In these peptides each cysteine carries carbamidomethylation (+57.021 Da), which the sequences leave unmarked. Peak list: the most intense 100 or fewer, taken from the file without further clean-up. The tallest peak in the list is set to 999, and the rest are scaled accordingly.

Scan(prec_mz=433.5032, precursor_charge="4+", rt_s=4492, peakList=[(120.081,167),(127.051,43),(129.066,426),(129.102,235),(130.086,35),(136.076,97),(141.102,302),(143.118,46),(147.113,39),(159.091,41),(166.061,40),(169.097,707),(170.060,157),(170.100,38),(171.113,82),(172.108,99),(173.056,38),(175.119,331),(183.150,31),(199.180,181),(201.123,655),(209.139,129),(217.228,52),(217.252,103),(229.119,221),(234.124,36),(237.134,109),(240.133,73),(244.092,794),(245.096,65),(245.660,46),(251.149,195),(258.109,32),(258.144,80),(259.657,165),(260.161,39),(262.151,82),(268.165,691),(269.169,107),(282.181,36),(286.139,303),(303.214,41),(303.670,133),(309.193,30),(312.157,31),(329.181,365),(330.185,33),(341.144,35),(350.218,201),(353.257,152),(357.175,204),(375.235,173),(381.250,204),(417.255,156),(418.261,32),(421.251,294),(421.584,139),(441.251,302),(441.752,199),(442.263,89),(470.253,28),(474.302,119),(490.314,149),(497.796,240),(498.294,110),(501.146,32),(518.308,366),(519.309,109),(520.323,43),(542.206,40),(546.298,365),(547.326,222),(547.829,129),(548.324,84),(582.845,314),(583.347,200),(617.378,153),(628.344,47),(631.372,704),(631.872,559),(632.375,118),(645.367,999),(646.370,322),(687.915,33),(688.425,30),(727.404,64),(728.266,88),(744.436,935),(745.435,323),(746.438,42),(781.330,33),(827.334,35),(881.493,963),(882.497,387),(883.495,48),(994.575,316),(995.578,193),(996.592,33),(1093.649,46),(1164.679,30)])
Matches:
#1 AGDIIPAVLHVVENKR [confident]
Modifications: none
Monoisotopic mass: 1729.9839 Da
Precursor mass error: -0.1 ppm
Intensity explained: 83%
Backbone bonds with an ion: 14 of 15
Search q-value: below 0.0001
Protein: DNA ligase (ligA, Q8DT49)
Protein positions: 368-383
Precursor neutral mass: 1729.984 Da
Annotated peaks:
mz,ion
129.066,b2
141.102,internal PA-CO
143.118,internal AV-CO
169.097,internal PA
170.100,internal PA isotope
171.113,internal AV
173.056,internal GD
175.119,y1
201.123,internal DI-CO
209.139,internal HV-CO
229.119,internal DI
237.134,internal HV
244.092,b3
245.096,b3 isotope
251.149,internal LH
268.165,internal PAV
269.169,internal PAV isotope
282.181,internal IPA
286.139,internal GDI
303.214,y2
329.181,a4
330.185,a4 isotope
350.218,internal VLH
357.175,b4
381.250,internal IPAV
417.255,y3
418.261,y3 isotope
421.251,y11+++
421.584,y11+++ isotope
441.251,y7++
441.752,y7++ isotope
497.796,y8++
498.294,y8++ isotope
518.308,internal PAVLH
519.309,internal PAVLH isotope
546.298,y4
547.326,y9++
547.829,y9++ isotope
582.845,y10++
583.347,y10++ isotope
617.378,internal PAVLHV
628.344,y5-NH3
631.372,y11++
631.872,y11++ isotope
632.375,y11++ 2nd isotope
645.367,y5
646.370,y5 isotope
687.915,y12++
727.404,y6-NH3
744.436,y6
745.435,y6 isotope
746.438,y6 2nd isotope
881.493,y7
882.497,y7 isotope
883.495,y7 2nd isotope
994.575,y8
995.578,y8 isotope
1093.649,y9
1164.679,y10

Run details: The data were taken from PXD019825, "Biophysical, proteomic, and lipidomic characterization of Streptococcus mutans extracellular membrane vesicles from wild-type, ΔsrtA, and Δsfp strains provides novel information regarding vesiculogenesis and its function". This one is from Streptococcus mutans serotype C. Sample details: material: cytoplasmic membrane; medium: Terleckyj defined medium; genotype: wild type. The peptides result from digestion with trypsin. Instrument = Q Exactive HF.